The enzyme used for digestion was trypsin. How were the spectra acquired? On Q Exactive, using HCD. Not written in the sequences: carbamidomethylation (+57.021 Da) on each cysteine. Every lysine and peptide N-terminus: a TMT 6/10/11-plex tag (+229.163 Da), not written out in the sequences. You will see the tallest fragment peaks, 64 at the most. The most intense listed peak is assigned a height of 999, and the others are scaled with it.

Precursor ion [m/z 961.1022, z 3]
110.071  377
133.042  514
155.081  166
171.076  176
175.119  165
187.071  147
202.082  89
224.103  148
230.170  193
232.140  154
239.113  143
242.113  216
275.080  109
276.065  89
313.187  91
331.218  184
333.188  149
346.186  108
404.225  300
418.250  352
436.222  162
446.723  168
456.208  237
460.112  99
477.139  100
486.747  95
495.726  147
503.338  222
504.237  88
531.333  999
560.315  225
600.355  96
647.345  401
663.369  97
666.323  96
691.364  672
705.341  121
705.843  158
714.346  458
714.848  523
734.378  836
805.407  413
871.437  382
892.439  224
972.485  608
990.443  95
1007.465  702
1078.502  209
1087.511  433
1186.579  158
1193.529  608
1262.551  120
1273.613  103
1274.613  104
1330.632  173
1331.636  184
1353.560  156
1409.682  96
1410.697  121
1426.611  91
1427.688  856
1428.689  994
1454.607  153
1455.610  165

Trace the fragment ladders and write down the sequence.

The uncharged mass of the precursor at m/z 961.1022 (3+) is 2880.285 Da.

Start at 19.018 (water plus a proton) and follow the y series from the C-terminus:
y1 175.119: +156.101 = R
y2 232.140: +57.021 = G
y3 333.188: +101.048 = T
y4 404.225: +71.037 = A
y? 560.315: +156.090 = tentatively R, or G + V, order unknown
y? 647.345: +87.030 = S
y? 734.378: +87.033 = S
y? 871.437: +137.059 = H
y? 972.485: +101.048 = T
y? 1087.511: +115.026 = D
y? 1186.579: +99.068 = V
y? 1273.613: +87.034 = S
y? 1330.632: +57.019 = G
y? 1427.688: +97.056 = P
Delta mass, final y ion to intact peptide (MH+): 1453.60 = an unresolved gap

b ions: N-terminus first, starting mass one proton (1.007):
b1 331.218: +330.211 = T with the terminal +229.16
b2 418.250: +87.032 = S
b3 531.333: +113.083 = L/I
b4 691.364: +160.031 = C(+57.02)
b5 805.407: +114.043 = N
b6 892.439: +87.032 = S
b7 1007.465: +115.026 = D
b8 1078.502: +71.037 = A
b9 1193.529: +115.027 = D
b10 1353.560: +160.031 = C(+57.02)
b11 1454.607: +101.047 = T

Combined: TSLCNSDADCTPGSVDTHSS[156.090]ATGR. These steps give only the mass of each gap. I and L are not distinguished.

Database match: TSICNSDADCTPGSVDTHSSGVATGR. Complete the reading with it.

The gap of 156.090 is GV, calculated 156.090.
The whole peptide comes to 2880.282 Da, against 2880.285 measured.

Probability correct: 99%
Explained peaks: 110.07 (imm H), 133.04 (imm C(cam)), 155.08 (PG internal), 175.12 (y(1)), 187.07 (DA internal), 202.08 (NS internal), 224.10 (PGS-H2O internal), 230.17 (whole tag), 232.14 (y(2)), 239.11 (TH internal), 242.11 (PGS internal), 275.08 (CN internal), 276.07 (DC internal), 331.22 (b(1)), 333.19 (y(3)), 404.23 (y(4)), 418.25 (b(2)), 436.22 (y(9)^2), 456.21 (PGSVD internal), 477.14 (CNSD internal), 486.75 (y(10)^2), 503.34 (a(3)), 531.33 (b(3)), 560.32 (y(6)), 647.35 (y(7)), 663.37 (a(4)), 691.36 (b(4)), 705.34 (y(15)-H2O^2), 705.84 (y(15)-H2O^2 13C), 714.35 (y(15)^2), 714.85 (y(15)^2 13C), 734.38 (y(8)), 805.41 (b(5)), 871.44 (y(9)), 892.44 (b(6)), 972.49 (y(10)), 990.44 (b(7)-NH3), 1007.47 (b(7)), 1078.50 (b(8)), 1087.51 (y(11)), 1186.58 (y(12)), 1193.53 (b(9)), 1273.61 (y(13)), 1274.61 (y(13) 13C), 1330.63 (y(14)), 1331.64 (y(14) 13C), 1353.56 (b(10)), 1409.68 (y(15)-H2O), 1410.70 (y(15)-H2O 13C), 1426.61 (a(11)), 1427.69 (y(15)), 1428.69 (y(15) 13C), 1454.61 (b(11)), 1455.61 (b(11) 13C)